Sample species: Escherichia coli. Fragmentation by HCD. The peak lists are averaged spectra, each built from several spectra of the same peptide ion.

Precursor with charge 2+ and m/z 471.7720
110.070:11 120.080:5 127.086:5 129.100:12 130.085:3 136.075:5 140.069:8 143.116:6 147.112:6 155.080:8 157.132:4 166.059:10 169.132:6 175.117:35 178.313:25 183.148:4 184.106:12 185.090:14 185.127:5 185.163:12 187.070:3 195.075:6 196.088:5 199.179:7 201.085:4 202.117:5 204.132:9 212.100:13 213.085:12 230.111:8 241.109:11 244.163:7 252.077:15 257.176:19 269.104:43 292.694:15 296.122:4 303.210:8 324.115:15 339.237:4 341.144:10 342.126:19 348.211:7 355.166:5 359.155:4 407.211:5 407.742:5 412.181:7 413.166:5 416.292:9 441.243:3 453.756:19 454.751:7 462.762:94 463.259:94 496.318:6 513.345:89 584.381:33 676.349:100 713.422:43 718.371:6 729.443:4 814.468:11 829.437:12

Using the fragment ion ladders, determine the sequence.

The precursor, m/z 471.7720 with charge state 2+, has neutral mass 941.529 Da.

With water plus a proton (19.018) as the starting point, the y ladder from the C-terminus reads:
y1 175.117: +156.099 = R
y2 303.210: +128.093 = K
y3 416.292: +113.082 = L/I
y4 513.345: +97.053 = P
y5 584.381: +71.036 = A
y6 713.422: +129.041 = E
y7 814.468: +101.046 = T
How far from the last y ion to MH+? 128.07 = Q

b series, N-terminal residue first, counted from a proton (1.007):
b2 230.111: +229.104 = a gap that could be Q + T
b3 359.155: +129.044 = E

The peptide in the match is QTEAPLKR, at 941.529 Da by calculation. Caveat: nothing in these steps tells L from I.

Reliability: 99%
Marked peaks: 175.117 -> y1; 201.085 -> internal EA; 202.117 -> a2; 212.100 -> b2-H2O; 213.085 -> b2-NH3; 230.111 -> b2; 257.176 -> y4++; 292.694 -> y5++; 303.210 -> y2; 339.237 -> internal PLK; 341.144 -> b3-H2O; 342.126 -> b3-NH3; 348.211 -> y6-H2O++; 359.155 -> b3; 407.742 -> y7++; 412.181 -> b4-H2O; 413.166 -> b4-NH3; 416.292 -> y3; 462.762 -> parent-H2O++; 463.259 -> parent-H2O++ isotope; 496.318 -> y4-NH3; 513.345 -> y4; 584.381 -> y5; 713.422 -> y6; 814.468 -> y7